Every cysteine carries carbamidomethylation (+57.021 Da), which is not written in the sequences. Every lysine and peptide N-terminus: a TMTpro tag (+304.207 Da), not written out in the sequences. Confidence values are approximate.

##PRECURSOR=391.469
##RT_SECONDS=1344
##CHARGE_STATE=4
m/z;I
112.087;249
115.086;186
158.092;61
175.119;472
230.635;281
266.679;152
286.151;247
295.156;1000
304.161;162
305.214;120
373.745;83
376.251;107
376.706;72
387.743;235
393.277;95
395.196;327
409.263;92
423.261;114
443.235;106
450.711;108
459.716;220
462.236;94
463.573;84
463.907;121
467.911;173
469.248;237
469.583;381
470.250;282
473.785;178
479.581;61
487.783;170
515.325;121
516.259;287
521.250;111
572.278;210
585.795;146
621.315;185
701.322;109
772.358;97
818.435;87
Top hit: ARLEAEERER
Assignment confidence: 0.99
Mods: only the fixed ones
Elemental formula: C58[13C]7H112N20[15N]2O22
Explained intensity: 67%
Bond coverage: 9 of 9
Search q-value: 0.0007
Measured neutral mass: 1561.847 Da
Order not fixed by the main ion series: none
Marked peaks: 295.16 = y4^2, 175.12 = y1, 395.20 = y6^2, 516.26 = y8^2, 230.64 = y3^2, 112.09 = immonium R-NH3, 286.15 = y2-H2O, 387.74 = b4^2, 459.72 = y7^2, 572.28 = y4-NH3, 487.78 = b6^2, 304.16 = y2, 266.68 = b2^2, 585.80 = y9-NH3^2, 515.33 = b2-NH3, 305.21 = tag ion, 423.26 = b5^2, 701.32 = y5-NH3, 450.71 = y7-H2O^2, 376.25 = b1, 443.24 = y3-NH3, 772.36 = y6-NH3, 158.09 = y1-NH3

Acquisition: The sample originates from Homo sapiens. Proteins were digested with trypsin. Acquired on Orbitrap Exploris 480 with HCD.